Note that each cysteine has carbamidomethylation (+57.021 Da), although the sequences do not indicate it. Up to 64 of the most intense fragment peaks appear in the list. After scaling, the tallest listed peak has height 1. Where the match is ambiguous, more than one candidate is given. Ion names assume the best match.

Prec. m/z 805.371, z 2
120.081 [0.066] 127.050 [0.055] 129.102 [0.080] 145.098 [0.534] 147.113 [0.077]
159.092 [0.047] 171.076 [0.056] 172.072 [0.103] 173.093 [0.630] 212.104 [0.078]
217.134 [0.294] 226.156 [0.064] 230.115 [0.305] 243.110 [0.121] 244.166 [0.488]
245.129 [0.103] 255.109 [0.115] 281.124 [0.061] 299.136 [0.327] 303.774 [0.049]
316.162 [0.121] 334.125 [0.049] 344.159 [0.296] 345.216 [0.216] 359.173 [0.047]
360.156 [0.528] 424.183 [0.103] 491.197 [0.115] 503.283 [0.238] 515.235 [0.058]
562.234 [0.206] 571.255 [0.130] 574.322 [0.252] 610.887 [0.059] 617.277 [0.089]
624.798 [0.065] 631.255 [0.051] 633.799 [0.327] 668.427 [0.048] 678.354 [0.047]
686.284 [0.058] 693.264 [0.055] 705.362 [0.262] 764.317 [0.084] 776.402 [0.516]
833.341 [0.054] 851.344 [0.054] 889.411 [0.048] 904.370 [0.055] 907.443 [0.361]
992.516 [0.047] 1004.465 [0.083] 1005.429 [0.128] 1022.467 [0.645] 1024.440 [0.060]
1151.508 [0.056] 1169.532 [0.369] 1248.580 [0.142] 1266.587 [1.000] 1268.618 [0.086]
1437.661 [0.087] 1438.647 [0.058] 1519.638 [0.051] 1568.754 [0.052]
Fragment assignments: 147.113 is y1 | 244.166 is y2 | 345.216 is y3 | 503.283 is y5 | 574.322 is y6 | 705.362 is y7 | 776.402 is y8 | 907.443 is y9 | 1022.467 is y10 | 1169.532 is y11 | 1266.587 is y12 | 633.799 is y12 2+ | 1437.661 is y14 | 173.093 is b2 | 230.115 is b3 | 344.159 is b4 | 129.102 is y1-H2O | 226.156 is y2-H2O | 1004.465 is y10-H2O | 1005.429 is y10-NH3 | 1248.580 is y12-H2O | 624.798 is y12-H2O 2+ | 212.104 is b3-H2O | 424.183 is b5-NH3 | 571.255 is b6-NH3 | 686.284 is b7-NH3 | 145.098 is a2 | 316.162 is a4 | 172.072 is internal-GN | 217.134 is internal-PF-CO | 243.110 is internal-AGN | 245.129 is internal-PF | 334.125 is internal-MAM | 359.173 is internal-NPF | 360.156 is internal-PFD | 491.197 is internal-PFDM | 562.234 is internal-PFDMA | 120.081 is imm F
Top hit: TAGNPFDMAMASATPK - confident, 99%
Calculated mass: 1608.7276 Da
Explained intensity: 84%
Cleavages seen: 13 of 15
Taxon: Gibberella zeae
Residues whose order the peaks leave open: T1-A2, S12-A13

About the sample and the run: Species of origin: Fusarium graminearum. The sample: extract: stress granule-enriched fraction. Cleaved with trypsin. The mass spectrometer was Q Exactive.